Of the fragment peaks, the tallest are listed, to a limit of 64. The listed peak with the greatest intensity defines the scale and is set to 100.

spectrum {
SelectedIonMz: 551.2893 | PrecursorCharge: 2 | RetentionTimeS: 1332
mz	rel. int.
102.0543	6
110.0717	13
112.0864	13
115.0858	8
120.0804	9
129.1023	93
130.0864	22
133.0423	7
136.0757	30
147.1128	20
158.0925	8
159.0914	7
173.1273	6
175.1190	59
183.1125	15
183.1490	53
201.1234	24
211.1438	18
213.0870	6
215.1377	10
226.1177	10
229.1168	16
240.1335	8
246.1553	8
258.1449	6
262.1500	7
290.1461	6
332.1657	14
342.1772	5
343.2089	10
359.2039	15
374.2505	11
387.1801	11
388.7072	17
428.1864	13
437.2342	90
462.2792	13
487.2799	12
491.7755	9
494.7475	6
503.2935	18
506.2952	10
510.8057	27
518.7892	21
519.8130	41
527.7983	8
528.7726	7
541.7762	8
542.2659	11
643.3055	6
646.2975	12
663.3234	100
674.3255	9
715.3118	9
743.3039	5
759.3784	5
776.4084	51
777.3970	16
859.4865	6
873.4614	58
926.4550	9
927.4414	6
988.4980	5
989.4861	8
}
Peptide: LDPLC(+57.02)EKAR
How sure: 0.99
Runners-up: none in contention
Monoisotopic mass: 1100.5648 Da; Explained intensity: 52%; Cleavages seen: 8 of 8
Peak identities:
ion	m/z
immonium E	102.05
immonium R-NH3	112.09
immonium C(cam)	133.04
y1-NH3	158.09
y1	175.12
int(PL-CO)	183.15
a2	201.12
int(PL)	211.14
int(DP)	213.09
b2	229.12
int(EK-H2O)	240.13
y2	246.16
int(EK)	258.14
y5++	332.17
y3	374.25
y6++	388.71
y7++	437.23
y8++	494.75
y4	503.29
y5-NH3	646.30
y5	663.32
y6-NH3	759.38
y6	776.41
y7	873.46

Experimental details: Recorded for this sample: run type: standard. Fragmentation was done with HCD. Origin: chemical peptide synthesis.